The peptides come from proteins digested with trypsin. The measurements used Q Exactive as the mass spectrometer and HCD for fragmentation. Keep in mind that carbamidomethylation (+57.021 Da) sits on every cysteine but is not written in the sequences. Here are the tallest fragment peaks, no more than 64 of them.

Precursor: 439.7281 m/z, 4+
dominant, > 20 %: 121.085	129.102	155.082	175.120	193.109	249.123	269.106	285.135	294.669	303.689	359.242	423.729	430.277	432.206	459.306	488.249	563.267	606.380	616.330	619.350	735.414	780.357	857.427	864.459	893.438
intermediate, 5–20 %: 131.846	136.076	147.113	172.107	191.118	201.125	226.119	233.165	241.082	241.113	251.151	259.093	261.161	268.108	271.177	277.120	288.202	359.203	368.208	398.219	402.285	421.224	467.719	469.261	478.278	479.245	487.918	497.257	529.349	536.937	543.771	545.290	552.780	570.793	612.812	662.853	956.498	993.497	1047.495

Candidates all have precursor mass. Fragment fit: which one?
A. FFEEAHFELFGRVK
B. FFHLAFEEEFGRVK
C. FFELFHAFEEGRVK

Which one? B, FFHLAFEEEFGRVK. Matched b and y fragment ions: 7 for A, 17 for B and 7 for C.

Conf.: secure, 99%
Fragment ions: {"y1-H2O": 129.10, "y1": 147.11, "y5²⁺": 303.69, "y6-H2O²⁺": 359.20, "y6²⁺": 368.21, "int. FHL": 398.22, "y3": 402.29, "y7-H2O²⁺": 423.73, "b3": 432.21, "y4": 459.31, "int. FHLA": 469.26, "y12³⁺": 487.92, "y8-H2O²⁺": 488.25, "y8²⁺": 497.26, "y13³⁺": 536.94, "b4": 545.29, "y9²⁺": 570.79, "y5": 606.38, "b5": 616.33, "y11²⁺": 662.85, "y6": 735.41, "y7": 864.46, "y8": 993.50}